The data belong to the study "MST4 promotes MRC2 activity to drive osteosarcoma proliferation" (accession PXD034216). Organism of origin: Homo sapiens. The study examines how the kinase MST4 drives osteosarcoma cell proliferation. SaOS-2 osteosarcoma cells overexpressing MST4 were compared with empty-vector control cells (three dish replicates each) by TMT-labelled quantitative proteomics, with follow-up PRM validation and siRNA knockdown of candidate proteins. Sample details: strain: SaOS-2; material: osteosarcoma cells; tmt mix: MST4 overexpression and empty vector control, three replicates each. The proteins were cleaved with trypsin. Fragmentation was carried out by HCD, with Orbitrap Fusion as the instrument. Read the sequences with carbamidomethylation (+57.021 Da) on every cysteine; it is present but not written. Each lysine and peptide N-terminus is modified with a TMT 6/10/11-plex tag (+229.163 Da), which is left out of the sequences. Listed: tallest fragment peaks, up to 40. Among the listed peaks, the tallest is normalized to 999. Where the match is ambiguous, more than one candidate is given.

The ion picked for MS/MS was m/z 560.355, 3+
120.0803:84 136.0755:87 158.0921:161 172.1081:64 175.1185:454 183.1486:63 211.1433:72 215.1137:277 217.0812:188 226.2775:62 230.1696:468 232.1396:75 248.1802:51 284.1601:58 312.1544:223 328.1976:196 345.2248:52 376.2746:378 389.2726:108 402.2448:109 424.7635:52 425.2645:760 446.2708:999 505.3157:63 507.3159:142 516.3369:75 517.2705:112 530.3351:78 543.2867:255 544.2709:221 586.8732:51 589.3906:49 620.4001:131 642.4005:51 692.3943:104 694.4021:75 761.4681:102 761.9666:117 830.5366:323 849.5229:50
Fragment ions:
376.2746  y1 +K
507.3159  y2 +M
620.4001  y3 +L
830.5366  y5 +PL
849.5229  b3 +FKD
425.2645  b3²⁺
530.3351  b5²⁺ +PL
586.8732  b6²⁺ +L
120.0803  F immonium
230.1696  whole tag
Top candidate: FKDPLLMK (prob. 99%)
Modified residues: only the fixed ones
Molecular formula: C71[13C]12H138N13[15N]3O17S
Calculated monoisotopic mass: 1678.0460 Da
Share of listed intensity explained: 35%
Backbone bonds with an ion: 4 of 7
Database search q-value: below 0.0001
Measured neutral mass: 1678.043 Da